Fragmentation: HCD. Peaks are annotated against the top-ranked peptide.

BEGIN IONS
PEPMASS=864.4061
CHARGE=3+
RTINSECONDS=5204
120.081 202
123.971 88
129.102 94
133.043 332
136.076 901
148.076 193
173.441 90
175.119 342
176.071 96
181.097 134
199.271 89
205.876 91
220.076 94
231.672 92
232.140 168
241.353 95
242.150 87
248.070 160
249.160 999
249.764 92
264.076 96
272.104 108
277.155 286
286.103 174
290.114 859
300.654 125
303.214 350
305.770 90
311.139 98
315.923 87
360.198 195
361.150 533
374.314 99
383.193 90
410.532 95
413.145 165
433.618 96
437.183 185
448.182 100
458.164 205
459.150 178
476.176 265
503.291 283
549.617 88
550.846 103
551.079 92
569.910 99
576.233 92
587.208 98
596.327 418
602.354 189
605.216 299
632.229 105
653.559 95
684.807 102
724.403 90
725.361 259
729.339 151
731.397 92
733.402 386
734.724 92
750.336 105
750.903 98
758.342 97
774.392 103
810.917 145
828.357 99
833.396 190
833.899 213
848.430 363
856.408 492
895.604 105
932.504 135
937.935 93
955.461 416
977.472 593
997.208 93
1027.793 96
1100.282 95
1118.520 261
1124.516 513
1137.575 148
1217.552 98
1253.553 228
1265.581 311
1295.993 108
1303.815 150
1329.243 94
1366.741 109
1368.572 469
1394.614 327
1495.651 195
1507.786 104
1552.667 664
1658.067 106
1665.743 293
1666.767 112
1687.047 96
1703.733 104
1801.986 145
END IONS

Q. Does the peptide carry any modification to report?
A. Yes, the peptide carries carbamidomethylation on C3.

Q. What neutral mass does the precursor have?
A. 2590.196 Da; that is (m/z − 1.00728) times 3.

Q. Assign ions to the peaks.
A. 175.12 y1, 232.14 y2, 360.20 y3, 596.33 y5, 725.36 y6, 856.41 y7, 955.46 y8, 1118.52 y9, 833.40 y14++, 277.16 b2, 437.18 b3, 249.16 a2, 120.08 F immonium, 133.04 C(cam) immonium, 136.08 Y immonium, 833.90 y14++ isotope

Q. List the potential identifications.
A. LYC(cam)SDTSVIGTEFYVMEHVQGR
Certainty: secure